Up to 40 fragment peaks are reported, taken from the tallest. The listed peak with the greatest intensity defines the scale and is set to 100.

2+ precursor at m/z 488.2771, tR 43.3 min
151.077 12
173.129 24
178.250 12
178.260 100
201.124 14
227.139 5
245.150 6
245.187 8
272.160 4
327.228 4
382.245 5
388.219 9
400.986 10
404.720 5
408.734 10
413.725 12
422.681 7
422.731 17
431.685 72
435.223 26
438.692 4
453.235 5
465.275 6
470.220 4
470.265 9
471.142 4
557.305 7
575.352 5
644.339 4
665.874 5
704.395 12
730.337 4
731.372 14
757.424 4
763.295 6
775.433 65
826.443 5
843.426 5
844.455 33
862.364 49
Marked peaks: y2 (245.187), y5 (575.352), y6 (704.395), y7 (775.433), y7(2+) (388.219), b2 (201.124), b3 (272.160), b5 (557.305), b6 (644.339), b7 (731.372), b8 (844.455), b8(2+) (422.731), y7-18 (757.424), b8-18 (826.443), b8-18(2+) (413.725), a2 (173.129)
Peptide call: SLAERSSLL (0.99)
PTMs: none | Theoretical neutral mass: 974.5397 Da | Precursor error: -0.0 ppm | Matched intensity: 39% | Backbone bonds with an ion: 7 of 8 | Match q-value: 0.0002 | Species: Homo sapiens | Residues whose order the peaks leave open: S1-L2

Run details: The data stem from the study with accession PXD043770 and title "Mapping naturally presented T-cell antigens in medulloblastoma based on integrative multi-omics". Species of origin: Homo sapiens. Immunopeptidomics atlas of medulloblastoma: HLA class I and class II peptides were immunoprecipitated from tumors of patients and sequenced by LC-MS/MS to find tumor-associated antigens, compared against a benign immunopeptidome database and integrated with transcriptomic and epigenetic data. Each tumor gives HLA class I and, for some, class II eluates, often with repeated injections. Recorded for this sample: material: brain tumor tissue; clinical group: medulloblastoma; extract: HLA class I immunoprecipitation (W6/32). Which protease was used? None; the peptides were measured undigested. MS2 spectra: CID, acquired on Orbitrap Fusion Lumos.